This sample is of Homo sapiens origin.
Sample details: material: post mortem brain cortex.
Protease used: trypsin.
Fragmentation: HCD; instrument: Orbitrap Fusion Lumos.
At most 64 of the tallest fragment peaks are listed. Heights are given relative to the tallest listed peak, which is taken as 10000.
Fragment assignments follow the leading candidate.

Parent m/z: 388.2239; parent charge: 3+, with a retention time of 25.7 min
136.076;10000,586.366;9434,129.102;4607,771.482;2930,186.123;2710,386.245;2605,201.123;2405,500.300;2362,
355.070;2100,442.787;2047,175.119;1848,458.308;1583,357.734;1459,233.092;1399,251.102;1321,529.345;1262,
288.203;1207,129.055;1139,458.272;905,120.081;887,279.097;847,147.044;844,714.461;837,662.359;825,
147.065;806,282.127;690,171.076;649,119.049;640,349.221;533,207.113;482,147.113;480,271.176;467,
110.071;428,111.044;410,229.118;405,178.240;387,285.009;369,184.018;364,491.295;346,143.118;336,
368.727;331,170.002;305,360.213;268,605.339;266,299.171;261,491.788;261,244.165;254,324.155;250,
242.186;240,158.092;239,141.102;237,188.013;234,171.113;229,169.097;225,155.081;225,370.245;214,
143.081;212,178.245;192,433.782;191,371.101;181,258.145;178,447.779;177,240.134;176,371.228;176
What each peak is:
136.076	Imm-Y
143.081	internal AA
143.118	internal LG-CO
158.092	y1-NH3
171.113	internal LG
175.119	y1
186.123	internal GK
201.123	internal DL-CO
229.118	internal DL
251.102	a2
271.176	y2-NH3
279.097	b2
288.203	y2
299.171	internal GAAV
349.221	y7-NH3++
357.734	y7++
370.245	y3-NH3
386.245	y8++
442.787	y9++
458.308	y4
491.295	y10-H2O++
491.788	y10-NH3++
500.300	y10++
529.345	y5
586.366	y6
714.461	y7
771.482	y8
Best match: YDLGKGAAVIR - very strong, 99%
Mods: none | Monoisotopic mass: 1161.6506 Da | Explained intensity: 68% | Protein: Agrin (AGRN, O00468) | Position in protein: 1704-1714 | Measured neutral mass: 1161.650 Da | Order not shown by the fragments: A8-V9